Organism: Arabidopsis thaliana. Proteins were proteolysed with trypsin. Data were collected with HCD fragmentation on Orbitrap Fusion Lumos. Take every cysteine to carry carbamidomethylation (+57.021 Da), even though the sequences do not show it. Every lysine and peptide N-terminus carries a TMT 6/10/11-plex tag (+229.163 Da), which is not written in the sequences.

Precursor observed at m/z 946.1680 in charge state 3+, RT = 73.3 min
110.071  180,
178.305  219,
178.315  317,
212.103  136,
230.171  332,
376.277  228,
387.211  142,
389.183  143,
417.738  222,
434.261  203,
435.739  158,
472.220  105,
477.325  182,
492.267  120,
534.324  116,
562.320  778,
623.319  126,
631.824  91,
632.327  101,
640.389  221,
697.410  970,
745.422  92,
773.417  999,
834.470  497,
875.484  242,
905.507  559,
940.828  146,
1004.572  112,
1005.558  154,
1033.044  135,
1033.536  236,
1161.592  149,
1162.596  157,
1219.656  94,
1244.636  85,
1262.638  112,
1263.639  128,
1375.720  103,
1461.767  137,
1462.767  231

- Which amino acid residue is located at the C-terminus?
  The residue is lysine (K).

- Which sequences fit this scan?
  GFQPNPYQTLGGGANTVAHGYTK (0.99)

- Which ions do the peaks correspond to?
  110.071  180 immonium H,
178.305  219 ?,
178.315  317 ?,
212.103  136 internal PN,
230.171  332 cleaved tag,
376.277  228 y1,
387.211  142 ?,
389.183  143 internal PYQ,
417.738  222 y5++,
434.261  203 b2,
435.739  158 ?,
472.220  105 internal PNPY,
477.325  182 y2,
492.267  120 ?,
534.324  116 a3,
562.320  778 b3,
623.319  126 ?,
631.824  91 ?,
632.327  101 ?,
640.389  221 y3,
697.410  970 y4,
745.422  92 a5,
773.417  999 b5,
834.470  497 y5,
875.484  242 ?,
905.507  559 y6,
940.828  146 ?,
1004.572  112 y7,
1005.558  154 ?,
1033.044  135 ?,
1033.536  236 b7,
1161.592  149 b8,
1162.596  157 b8 13C,
1219.656  94 y9,
1244.636  85 b9-H2O,
1262.638  112 b9,
1263.639  128 b9 13C,
1375.720  103 b10,
1461.767  137 y13,
1462.767  231 y13 13C